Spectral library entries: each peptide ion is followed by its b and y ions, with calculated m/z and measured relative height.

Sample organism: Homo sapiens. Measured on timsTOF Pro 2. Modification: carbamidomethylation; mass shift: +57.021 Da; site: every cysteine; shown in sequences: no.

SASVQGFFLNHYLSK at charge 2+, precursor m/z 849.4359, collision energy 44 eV
234.145; 5449 <y2>
345.177; 9325 <b4>
473.235; 4477 <b5>
510.292; 1343 <y4>
530.257; 9999 <b6>
647.351; 3208 <y5>
677.325; 3208 <b7>
761.394; 2837 <y6>
824.394; 4553 <b8>
874.478; 6791 <y7>
937.478; 2612 <b9>
1021.547; 4626 <y8>
1051.521; 2387 <b10>
1168.615; 6791 <y9>
1225.636; 5673 <y10>
1351.643; 3730 <b12>
1353.695; 3955 <y11>
1464.727; 2761 <b13>
1551.759; 746 <b14>

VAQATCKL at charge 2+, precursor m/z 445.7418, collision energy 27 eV
370.208; 6357 <b4>
420.228; 6122 <y3>
471.256; 3488 <b5>
521.275; 4729 <y4>
592.312; 8139 <y5>
631.287; 6821 <b6>
720.371; 9999 <y6>
791.408; 8915 <y7>

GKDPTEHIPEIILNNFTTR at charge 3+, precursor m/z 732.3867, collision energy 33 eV
439.722; 2636 <b8^2>
552.770; 2802 <b10^2>
609.312; 3405 <b11^2>
628.294; 2527 <b6>
638.326; 3845 <y5>
659.362; 9999 <y11^2>
665.854; 3735 <b12^2>
752.369; 1758 <y6>
765.353; 3132 <b7>
865.453; 1263 <y7>
878.437; 3462 <b8>
948.005; 5000 <y16^2>
1091.621; 3901 <y9>
1217.616; 4890 <b11>
1330.700; 1977 <b12>

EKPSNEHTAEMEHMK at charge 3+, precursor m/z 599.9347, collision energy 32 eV
415.212; 4148 <y3>
675.295; 7553 <y5>
770.830; 9999 <y13^2>
976.423; 4148 <y8>
1113.482; 3186 <y9>

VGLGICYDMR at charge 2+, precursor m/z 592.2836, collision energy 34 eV
306.159; 1731 <y2>
327.203; 1756 <b4>
421.186; 1421 <y3>
440.287; 1214 <b5>
584.250; 3410 <y4>
600.317; 698 <b6>
744.280; 9999 <y5>
857.364; 620 <y6>
914.386; 5839 <y7>
1027.470; 1731 <y8>
1084.491; 2455 <y9>

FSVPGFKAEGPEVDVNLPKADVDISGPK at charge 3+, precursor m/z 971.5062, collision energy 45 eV
301.187; 4902 <y3>
501.303; 7909 <y5>
616.330; 3593 <y6>
620.351; 3398 <y12^2>
715.398; 4707 <y7>
834.451; 5292 <b8>
837.412; 7646 <b16^2>
893.954; 1765 <b17^2>
947.002; 2418 <y18^2>
963.493; 2942 <b9>
975.513; 5292 <y19^2>
1029.557; 3593 <y10>
1040.034; 5097 <y20^2>
1075.552; 9999 <y21^2>
1126.610; 4379 <y11>
1139.600; 6274 <y22^2>
1290.171; 2287 <y25^2>
1339.705; 4575 <y26^2>

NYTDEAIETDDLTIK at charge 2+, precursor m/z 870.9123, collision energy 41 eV
278.114; 6811 <b2>
361.245; 6157 <y3>
379.161; 8695 <b3>
474.329; 4130 <y4>
494.188; 2246 <b4>
589.356; 2536 <y5>
623.231; 6157 <b5>
694.268; 5073 <b6>
704.383; 4204 <y6>
805.430; 7826 <y7>
807.352; 6738 <b7>
934.473; 9999 <y8>
936.395; 7319 <b8>
1037.442; 4348 <b9>
1047.557; 7172 <y9>
1118.594; 4492 <y10>
1152.469; 3623 <b10>
1247.637; 3549 <y11>
1267.496; 5000 <b11>
1362.663; 7753 <y12>
1380.580; 4130 <b12>
1463.711; 4204 <y13>

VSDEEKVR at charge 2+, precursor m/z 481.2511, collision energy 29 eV
274.187; 5683 <y2>
402.282; 9999 <y3>
531.325; 8944 <y4>
660.367; 6000 <y5>
775.394; 5790 <y6>
862.427; 7367 <y7>

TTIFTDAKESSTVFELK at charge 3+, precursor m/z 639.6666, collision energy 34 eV
536.308; 5976 <y4>
727.872; 8158 <y13^2>
801.406; 9999 <y14^2>
857.949; 6552 <y15^2>
908.472; 6552 <y16^2>
910.488; 5517 <y8>
1039.531; 8276 <y9>

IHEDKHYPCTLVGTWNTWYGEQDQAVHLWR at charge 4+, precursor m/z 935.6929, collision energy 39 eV
361.198; 9999 <y2>
611.341; 8271 <y4>
641.288; 8725 <b10^2>
781.447; 4909 <y6>
923.437; 5361 <b7>
976.460; 5361 <b16^2>
1024.532; 5273 <y8>
1044.987; 6181 <y16^2>
1124.022; 7001 <y18^2>

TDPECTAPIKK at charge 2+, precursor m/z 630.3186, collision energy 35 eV
443.177; 6293 <b4>
485.345; 2472 <y4>
556.382; 9999 <y5>
657.429; 2135 <y6>
817.460; 6630 <y7>
946.503; 8651 <y8>
1043.555; 6069 <y9>

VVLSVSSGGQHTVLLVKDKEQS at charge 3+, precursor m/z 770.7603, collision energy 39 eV
312.228; 3098 <b3>
399.260; 6108 <b4>
473.764; 2920 <y8^2>
498.329; 4777 <b5>
530.306; 3806 <y9^2>
606.273; 2389 <y5>
626.338; 4248 <b13^2>
630.364; 3894 <y11^2>
734.368; 2345 <y6>
762.923; 5971 <y13^2>
791.433; 3715 <y14^2>
819.944; 4689 <y15^2>
833.436; 3806 <y7>
863.460; 9999 <y16^2>
906.976; 8051 <y17^2>
946.520; 3452 <y8>
956.510; 2124 <y18^2>
1000.026; 4069 <y19^2>
1056.568; 9867 <y20^2>
1059.604; 3361 <y9>
1106.103; 3186 <y21^2>
1251.669; 1239 <b13>
1396.779; 2212 <y12>